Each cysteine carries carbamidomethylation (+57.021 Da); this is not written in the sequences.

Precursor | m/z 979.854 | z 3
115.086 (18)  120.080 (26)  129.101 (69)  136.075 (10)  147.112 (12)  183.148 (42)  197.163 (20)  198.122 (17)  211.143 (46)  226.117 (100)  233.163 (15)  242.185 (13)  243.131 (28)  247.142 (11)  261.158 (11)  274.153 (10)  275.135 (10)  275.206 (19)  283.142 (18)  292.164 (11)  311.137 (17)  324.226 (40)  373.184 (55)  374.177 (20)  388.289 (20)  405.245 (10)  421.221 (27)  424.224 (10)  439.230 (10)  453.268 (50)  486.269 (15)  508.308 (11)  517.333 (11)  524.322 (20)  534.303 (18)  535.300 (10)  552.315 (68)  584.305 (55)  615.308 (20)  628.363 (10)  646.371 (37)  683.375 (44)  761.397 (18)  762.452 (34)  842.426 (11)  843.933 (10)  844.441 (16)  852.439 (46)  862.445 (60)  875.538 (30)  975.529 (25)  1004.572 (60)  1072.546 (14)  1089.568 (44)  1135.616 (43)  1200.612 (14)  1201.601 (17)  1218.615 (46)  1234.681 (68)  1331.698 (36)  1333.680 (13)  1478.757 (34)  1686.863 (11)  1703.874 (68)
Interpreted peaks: y1 (147.112), y2 (275.206), y3 (388.289), y4 (517.333), y5 (646.371), y6 (761.397), y7 (862.445), y8 (975.529), y9 (1089.568), y10 (1218.615), y11 (1331.698), y12 (1478.757), y14 (1703.874), y14 2+ (852.439), b2 (292.164), b3 (439.230), b4 (552.315), b6 (762.452), b7 (875.538), b8 (1004.572), b9 (1135.616), b10 (1234.681), y1-H2O (129.101), y5-H2O (628.363), y7-H2O (844.441), y9-NH3 (1072.546), y10-H2O (1200.612), y14-NH3 (1686.863), y14-NH3 2+ (843.933), b2-H2O (274.153), b2-NH3 (275.135), b3-H2O (421.221), b4-H2O (534.303), a4 (524.322), internal LP-CO (183.148), internal PQ-CO (198.122), internal LP (211.143), internal PQ (226.117), internal FL-CO (233.163), internal LK (242.185), internal IE (243.131), internal FL (261.158), internal YF-CO (283.142), internal YF (311.137), internal LPI (324.226), internal PQF (373.184), internal YFL (424.224), internal PIIE (453.268), internal PQFL (486.269), internal PIIEM (584.305), internal PQFLE (615.308), internal PIIEMV (683.375), immonium F (120.080), immonium Y (136.075)
Potential peptides:
#1 KYFLPIIEMVPQFLENLTDEELKK | 99%
PTMs: none
Chemical formula: C138H217N29O39S
Theoretical neutral mass: 2936.5609 Da
Explained intensity: 92%
Cleavages seen: 20 of 23
Source protein: Ubiquitin carboxyl-terminal hydrolase 9X (USP9X, Q93008)
Species: Homo sapiens
Neutral mass: 2936.540 Da

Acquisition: Organism of origin: Homo sapiens. For digestion, trypsin was used. Method used for fragmentation: HCD.